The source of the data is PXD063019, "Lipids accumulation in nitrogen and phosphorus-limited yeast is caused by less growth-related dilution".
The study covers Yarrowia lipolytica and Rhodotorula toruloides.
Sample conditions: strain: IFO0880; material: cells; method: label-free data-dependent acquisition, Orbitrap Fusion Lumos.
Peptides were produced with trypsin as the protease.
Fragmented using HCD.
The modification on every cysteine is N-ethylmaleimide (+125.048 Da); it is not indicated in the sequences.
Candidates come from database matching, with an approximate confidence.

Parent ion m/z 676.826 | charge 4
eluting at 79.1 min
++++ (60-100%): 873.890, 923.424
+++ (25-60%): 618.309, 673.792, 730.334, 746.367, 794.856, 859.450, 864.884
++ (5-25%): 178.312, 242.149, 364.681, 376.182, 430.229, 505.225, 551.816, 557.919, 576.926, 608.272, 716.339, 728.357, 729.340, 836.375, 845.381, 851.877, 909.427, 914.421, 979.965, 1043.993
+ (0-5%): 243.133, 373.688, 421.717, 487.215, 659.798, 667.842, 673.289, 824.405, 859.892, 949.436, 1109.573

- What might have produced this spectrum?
  TREGNDLYHEMIETGVIQLENDK
Conf.: confident, 99%

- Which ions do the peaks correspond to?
  242.149 int. IQ
243.133 int. IE
364.681 y6-H2O++
373.688 y6++
376.182 y3
421.717 y7-NH3++
430.229 y7++
487.215 y4-H2O
505.225 y4
608.272 b10++
618.309 y5
673.289 b6
673.792 b11++
728.357 y6-H2O
729.340 y6-NH3
730.334 b12++
746.367 y6
794.856 b13++
836.375 b14-H2O++
845.381 b14++
859.450 y7
864.884 b15-H2O++
873.890 b15++
914.421 b16-H2O++
923.424 b16++
949.436 b8
979.965 b17++
1043.993 b18++